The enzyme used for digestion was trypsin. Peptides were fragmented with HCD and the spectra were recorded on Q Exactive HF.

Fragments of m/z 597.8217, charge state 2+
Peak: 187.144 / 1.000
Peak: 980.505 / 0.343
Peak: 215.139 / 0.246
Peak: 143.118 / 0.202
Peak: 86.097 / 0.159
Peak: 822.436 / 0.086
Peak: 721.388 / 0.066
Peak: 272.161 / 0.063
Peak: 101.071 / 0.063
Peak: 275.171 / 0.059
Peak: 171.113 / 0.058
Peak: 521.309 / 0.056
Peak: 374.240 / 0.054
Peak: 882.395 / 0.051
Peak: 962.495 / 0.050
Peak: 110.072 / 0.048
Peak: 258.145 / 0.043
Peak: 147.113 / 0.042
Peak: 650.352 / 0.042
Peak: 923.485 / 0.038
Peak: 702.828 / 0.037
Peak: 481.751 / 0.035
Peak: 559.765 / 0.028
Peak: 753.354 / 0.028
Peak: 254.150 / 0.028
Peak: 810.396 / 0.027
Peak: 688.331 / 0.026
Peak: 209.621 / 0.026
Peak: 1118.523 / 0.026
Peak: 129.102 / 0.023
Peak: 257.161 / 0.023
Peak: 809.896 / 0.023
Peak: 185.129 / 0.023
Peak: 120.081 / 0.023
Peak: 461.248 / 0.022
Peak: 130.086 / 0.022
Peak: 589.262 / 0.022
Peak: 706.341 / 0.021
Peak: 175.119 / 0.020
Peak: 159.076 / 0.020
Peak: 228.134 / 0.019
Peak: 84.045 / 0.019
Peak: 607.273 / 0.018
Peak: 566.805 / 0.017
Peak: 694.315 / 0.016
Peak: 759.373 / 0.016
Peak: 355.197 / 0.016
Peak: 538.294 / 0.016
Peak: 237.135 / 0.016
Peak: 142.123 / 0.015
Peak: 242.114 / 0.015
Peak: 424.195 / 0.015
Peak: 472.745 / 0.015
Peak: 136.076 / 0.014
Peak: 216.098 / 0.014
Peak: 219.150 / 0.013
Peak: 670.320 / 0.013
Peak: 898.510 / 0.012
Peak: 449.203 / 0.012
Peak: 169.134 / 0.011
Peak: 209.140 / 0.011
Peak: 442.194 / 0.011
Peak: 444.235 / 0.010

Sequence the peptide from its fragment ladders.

Neutral mass 1193.629 Da (precursor m/z 597.8217, 2+).

y ions read from the C-terminal end; the starting point is water plus a proton (19.018):
y1 147.113: +128.095 = K
y2 275.171: +128.058 = Q
y3 374.240: +99.069 = V
y4 521.309: +147.069 = F
y5 650.352: +129.043 = E
y6 721.388: +71.036 = A
y7 822.436: +101.048 = T
y8 923.485: +101.049 = T
y9 980.505: +57.020 = G
Taking the last y ion from MH+ leaves 214.13 = possibly L/I + T (order not shown)

b series (read from the N-terminus; start 1.007, a proton):
b2 215.139: +214.132 = possibly L/I + T (order not shown)
b3 272.161: +57.022 = G

Partial sequence: (214.132 Da)GTTAEFVQK.

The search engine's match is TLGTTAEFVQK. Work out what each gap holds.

TL weighs 214.132, for the gap of 214.132.
Whole peptide: calculated 1193.629 Da, measured 1193.629.

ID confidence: 0.99
Fragment ions:
mz,ion
84.045,E-H2O immonium
86.097,L/I immonium
101.071,Q immonium
120.081,F immonium
129.102,y1-H2O
130.086,y1-NH3
147.113,y1
159.076,int. GT
187.144,a2
215.139,b2
228.134,int. VQ
254.150,b3-H2O
257.161,y2-H2O
258.145,y2-NH3
272.161,b3
275.171,y2
355.197,b4-H2O
374.240,y3
449.203,int. TAEF
481.751,y9-H2O 2+
521.309,y4
538.294,y10-H2O 2+
650.352,y5
721.388,y6
822.436,y7
923.485,y8
962.495,y9-H2O
980.505,y9
Probable second peptide in the scan: GITINTAHVEYETANR [z=3] - b2 171.113, y1 175.119, y4 461.248, y6 753.354, y7 882.395, y9 1118.523